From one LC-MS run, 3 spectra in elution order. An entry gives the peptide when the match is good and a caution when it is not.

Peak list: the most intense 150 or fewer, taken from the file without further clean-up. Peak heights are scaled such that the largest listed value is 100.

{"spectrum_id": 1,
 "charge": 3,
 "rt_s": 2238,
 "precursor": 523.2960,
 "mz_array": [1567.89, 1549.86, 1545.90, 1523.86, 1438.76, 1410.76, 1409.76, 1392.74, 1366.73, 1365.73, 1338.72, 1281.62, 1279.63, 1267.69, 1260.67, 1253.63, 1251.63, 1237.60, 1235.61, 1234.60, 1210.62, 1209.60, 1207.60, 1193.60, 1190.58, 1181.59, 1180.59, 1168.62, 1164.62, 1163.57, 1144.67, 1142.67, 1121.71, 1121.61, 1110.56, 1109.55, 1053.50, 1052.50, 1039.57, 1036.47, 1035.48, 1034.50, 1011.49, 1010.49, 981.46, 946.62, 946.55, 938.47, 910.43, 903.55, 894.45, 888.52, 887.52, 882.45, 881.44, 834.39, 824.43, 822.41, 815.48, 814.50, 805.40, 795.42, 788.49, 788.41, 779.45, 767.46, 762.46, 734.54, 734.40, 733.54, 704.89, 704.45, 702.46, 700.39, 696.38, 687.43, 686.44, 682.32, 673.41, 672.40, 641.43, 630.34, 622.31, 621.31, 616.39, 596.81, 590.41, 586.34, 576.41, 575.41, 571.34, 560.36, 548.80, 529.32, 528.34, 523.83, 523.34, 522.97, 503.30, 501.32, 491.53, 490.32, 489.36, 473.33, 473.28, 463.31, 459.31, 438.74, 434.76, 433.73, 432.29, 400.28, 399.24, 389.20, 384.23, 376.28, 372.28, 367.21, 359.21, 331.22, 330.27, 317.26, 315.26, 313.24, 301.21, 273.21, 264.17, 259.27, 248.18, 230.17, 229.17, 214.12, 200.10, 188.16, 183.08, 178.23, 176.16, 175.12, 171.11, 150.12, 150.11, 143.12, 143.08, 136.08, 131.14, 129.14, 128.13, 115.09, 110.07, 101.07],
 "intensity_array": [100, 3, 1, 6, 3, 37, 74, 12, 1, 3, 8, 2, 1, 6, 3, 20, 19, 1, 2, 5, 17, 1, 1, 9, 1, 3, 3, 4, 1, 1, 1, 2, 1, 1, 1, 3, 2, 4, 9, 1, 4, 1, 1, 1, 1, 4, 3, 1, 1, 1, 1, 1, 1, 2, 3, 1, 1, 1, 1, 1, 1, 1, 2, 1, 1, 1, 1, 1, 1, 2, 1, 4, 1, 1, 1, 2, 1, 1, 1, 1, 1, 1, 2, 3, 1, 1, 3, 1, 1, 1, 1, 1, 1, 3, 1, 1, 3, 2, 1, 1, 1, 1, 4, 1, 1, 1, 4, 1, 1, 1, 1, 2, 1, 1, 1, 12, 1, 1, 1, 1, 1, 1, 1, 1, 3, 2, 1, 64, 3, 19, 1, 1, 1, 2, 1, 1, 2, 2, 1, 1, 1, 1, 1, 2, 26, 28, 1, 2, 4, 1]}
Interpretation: unknown

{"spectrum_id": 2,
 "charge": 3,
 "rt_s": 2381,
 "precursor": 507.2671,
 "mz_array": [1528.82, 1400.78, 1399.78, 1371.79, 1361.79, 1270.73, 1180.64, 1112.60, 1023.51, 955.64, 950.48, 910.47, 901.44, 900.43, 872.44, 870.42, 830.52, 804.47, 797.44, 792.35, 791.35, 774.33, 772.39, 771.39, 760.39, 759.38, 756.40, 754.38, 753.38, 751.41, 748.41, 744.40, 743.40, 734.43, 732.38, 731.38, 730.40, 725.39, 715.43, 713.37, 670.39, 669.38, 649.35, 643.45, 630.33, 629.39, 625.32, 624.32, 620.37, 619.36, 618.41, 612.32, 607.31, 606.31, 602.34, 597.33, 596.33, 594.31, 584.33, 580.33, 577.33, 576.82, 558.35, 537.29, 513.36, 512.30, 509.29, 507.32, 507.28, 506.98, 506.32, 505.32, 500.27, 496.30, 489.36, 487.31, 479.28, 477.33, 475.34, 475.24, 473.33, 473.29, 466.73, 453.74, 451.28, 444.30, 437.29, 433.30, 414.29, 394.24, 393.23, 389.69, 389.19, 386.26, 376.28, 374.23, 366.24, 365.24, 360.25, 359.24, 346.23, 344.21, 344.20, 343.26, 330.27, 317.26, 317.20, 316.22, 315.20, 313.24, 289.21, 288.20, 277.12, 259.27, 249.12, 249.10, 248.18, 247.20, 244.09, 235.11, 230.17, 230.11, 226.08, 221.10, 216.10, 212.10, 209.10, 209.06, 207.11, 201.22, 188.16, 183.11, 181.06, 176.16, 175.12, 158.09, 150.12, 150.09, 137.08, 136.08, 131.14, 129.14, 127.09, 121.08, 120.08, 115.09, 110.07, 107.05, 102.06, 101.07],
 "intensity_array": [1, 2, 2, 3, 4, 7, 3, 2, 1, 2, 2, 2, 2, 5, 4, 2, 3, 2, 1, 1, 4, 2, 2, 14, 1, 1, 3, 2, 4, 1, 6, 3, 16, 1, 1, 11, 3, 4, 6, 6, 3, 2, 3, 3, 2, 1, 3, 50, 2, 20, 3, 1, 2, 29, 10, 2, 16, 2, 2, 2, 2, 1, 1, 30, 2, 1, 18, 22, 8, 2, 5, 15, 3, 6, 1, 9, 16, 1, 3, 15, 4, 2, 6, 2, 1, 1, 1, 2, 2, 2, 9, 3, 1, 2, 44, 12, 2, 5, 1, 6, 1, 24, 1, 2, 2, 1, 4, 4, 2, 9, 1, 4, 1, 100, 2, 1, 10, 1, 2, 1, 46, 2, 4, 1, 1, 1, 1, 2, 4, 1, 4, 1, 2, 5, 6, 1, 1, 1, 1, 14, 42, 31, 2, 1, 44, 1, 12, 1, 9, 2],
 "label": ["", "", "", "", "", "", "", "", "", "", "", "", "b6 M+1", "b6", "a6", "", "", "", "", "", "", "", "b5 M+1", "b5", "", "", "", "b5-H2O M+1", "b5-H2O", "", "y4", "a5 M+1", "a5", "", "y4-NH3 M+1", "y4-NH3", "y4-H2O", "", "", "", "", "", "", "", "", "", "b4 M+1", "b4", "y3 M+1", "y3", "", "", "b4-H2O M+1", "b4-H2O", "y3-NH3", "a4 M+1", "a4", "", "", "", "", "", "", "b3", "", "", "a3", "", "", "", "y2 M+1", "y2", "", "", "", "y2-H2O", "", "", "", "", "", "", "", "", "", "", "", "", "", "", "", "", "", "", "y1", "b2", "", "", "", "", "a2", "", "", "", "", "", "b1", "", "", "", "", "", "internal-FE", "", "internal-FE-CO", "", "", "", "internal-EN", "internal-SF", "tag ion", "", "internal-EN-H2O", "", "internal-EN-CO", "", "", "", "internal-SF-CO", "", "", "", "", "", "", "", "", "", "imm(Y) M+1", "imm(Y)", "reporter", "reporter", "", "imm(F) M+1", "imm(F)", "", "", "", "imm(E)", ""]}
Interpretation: (tmt)-SGYSFENEK(tmt) picked at isotope +1
Conf.: 99%
Intensity explained: 56%
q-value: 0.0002
Protein: Uncharacterized protein YusG (yusG, O32173)

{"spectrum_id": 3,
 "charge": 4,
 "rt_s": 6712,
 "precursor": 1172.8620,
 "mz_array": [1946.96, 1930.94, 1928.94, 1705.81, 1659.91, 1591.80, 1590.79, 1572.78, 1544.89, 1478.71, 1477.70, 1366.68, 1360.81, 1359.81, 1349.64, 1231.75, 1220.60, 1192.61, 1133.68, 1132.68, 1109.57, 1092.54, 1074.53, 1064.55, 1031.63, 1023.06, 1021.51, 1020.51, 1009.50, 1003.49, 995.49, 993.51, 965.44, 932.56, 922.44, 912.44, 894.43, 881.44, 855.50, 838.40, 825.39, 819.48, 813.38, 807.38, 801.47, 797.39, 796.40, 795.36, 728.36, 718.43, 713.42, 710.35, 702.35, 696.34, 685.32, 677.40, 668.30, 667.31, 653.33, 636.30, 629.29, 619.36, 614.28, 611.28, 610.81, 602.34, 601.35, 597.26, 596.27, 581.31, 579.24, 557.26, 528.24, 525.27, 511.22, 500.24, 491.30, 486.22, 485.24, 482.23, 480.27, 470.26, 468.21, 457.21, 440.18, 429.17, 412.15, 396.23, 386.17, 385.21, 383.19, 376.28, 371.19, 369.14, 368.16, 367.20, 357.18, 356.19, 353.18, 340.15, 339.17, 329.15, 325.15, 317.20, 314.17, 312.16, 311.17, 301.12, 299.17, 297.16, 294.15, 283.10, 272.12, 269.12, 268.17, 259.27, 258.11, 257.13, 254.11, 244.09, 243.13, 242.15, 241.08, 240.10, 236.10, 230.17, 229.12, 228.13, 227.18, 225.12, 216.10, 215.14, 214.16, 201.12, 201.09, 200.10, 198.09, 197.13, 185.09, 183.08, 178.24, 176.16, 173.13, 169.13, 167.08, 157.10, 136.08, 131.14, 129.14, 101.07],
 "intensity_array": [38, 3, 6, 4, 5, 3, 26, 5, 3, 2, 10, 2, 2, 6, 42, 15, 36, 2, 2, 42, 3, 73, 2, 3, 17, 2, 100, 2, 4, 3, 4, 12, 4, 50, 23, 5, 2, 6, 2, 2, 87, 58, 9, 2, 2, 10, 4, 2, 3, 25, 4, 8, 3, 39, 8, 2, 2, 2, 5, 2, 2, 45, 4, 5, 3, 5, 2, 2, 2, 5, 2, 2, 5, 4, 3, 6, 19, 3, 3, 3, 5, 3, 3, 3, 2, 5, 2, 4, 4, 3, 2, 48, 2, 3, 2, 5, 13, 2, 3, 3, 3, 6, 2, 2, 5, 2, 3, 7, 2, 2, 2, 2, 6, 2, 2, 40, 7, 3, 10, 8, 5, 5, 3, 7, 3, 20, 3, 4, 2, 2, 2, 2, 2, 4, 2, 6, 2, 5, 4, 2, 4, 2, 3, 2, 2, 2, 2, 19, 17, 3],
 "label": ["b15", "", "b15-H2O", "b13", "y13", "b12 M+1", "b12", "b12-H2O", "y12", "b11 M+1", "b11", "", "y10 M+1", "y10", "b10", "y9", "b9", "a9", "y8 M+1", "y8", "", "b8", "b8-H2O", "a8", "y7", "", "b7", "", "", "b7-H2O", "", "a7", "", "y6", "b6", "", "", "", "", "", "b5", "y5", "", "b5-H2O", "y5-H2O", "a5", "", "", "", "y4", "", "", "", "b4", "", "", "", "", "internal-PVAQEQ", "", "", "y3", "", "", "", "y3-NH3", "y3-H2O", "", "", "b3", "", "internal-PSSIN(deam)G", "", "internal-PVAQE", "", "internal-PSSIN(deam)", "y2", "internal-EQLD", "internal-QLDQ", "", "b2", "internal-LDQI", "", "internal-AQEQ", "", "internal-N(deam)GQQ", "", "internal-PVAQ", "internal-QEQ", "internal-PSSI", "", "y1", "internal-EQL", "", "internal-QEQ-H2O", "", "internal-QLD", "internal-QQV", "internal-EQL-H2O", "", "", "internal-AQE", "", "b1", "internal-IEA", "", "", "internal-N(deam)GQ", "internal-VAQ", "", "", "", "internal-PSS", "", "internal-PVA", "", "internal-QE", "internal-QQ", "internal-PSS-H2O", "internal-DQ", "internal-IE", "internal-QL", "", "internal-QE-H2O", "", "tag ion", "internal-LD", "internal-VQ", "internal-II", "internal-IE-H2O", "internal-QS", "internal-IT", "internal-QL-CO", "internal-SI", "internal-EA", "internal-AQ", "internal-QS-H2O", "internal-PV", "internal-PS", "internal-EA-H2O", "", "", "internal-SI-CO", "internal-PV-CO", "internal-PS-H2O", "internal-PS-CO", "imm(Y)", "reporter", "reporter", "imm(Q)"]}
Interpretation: (tmt)-SYTDEPVAQEQLDQIIEAVQSAPSSIN(deam)GQQVTVITVQDK(tmt)
Conf.: 85%
Intensity explained: 85%
Protein: FMN reductase [NAD(P)H] (nfrA2, P94424)

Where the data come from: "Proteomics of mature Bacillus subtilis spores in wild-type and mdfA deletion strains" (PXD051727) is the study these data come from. The sample analysed here came from Bacillus subtilis PY79. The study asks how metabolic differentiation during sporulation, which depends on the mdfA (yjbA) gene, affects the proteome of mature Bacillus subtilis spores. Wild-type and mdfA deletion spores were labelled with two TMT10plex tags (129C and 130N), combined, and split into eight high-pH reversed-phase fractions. Conditions of this sample: strain: PY79; material: mature spores; extract: high pH reversed-phase peptide fraction; fraction: 3. Digested with trypsin. Recorded on Orbitrap Fusion.